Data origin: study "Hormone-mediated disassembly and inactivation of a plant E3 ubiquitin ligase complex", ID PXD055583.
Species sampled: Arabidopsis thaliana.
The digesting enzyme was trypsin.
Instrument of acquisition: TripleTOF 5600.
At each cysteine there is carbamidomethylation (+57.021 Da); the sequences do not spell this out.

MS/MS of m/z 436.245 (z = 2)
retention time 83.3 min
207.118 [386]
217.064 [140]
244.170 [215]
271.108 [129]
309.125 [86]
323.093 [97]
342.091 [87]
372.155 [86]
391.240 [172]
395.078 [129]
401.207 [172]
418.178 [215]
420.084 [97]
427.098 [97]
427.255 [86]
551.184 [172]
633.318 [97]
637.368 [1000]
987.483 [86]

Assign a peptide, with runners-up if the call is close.
1. SFFVFPK	very likely

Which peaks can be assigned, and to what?
y(5) (637.368); y(2) (244.170); y(3) (391.240)

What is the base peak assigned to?
m/z 637.368 = y(5); the last 5 residues (FVFPK), charge 1+.

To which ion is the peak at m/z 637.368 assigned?
It is y(5) at m/z 637.368: the last 5 residues (FVFPK), charge 1+.